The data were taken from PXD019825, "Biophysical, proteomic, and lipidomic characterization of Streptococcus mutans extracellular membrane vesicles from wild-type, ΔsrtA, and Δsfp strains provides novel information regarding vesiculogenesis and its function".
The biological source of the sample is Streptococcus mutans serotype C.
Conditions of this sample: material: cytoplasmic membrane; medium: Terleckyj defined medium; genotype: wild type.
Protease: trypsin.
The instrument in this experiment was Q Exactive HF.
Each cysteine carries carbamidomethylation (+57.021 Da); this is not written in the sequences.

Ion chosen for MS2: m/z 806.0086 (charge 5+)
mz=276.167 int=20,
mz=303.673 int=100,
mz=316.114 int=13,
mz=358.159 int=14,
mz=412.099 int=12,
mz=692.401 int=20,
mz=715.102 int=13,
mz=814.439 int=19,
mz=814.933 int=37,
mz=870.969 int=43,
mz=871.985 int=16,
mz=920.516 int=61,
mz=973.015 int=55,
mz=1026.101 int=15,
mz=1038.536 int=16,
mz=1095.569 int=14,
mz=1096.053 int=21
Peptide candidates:
1. LNHVETLILDEADEMLNMGFLEDIEAIISRVPETR [60%]
2. other [40%]
Measured neutral mass: 4025.007 Da
Annotated peaks:
- 276.167: y2
- 316.114: internal DEA
- 358.159: internal LDE
- 692.401: y12(2+)
- 814.439: y14(2+)
- 870.969: y15(2+)
- 920.516: b8
- 973.015: y17(2+)
- 1038.536: y18(2+)
- 1095.569: y19(2+)